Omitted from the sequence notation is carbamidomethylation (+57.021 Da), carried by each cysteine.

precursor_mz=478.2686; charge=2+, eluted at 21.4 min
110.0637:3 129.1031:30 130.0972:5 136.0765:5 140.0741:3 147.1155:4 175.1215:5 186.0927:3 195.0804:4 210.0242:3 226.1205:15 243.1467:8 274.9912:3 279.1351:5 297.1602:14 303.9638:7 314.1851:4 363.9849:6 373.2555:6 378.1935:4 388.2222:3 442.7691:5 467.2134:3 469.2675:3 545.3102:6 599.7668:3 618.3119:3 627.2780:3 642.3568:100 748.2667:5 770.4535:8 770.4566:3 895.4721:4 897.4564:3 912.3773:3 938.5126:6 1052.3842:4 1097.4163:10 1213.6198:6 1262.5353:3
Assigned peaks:
175.1215 → y1 +R
373.2555 → y3 +VV
545.3102 → y5 +GD
642.3568 → y6 +P
770.4535 → y7 +K
314.1851 → b3 +ANK
297.1602 → b3-NH3
226.1205 → b5-NH3^2
469.2675 → parent-H2O^2
243.1467 → int. NK
Leading candidate: ANKPGDVVR [secure]
Mods: none
Monoisotopic mass: 954.5247 Da
Precursor mass error: -2.1 ppm
Intensity explained: 53%
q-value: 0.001
Observed mass: 954.523 Da
Stretches of unproven order: A1-N2, G5-D6

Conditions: Species in the dataset: Homo sapiens and Trypanosoma cruzi cruzi. Enzyme: trypsin. MS instrument: TripleTOF 6600.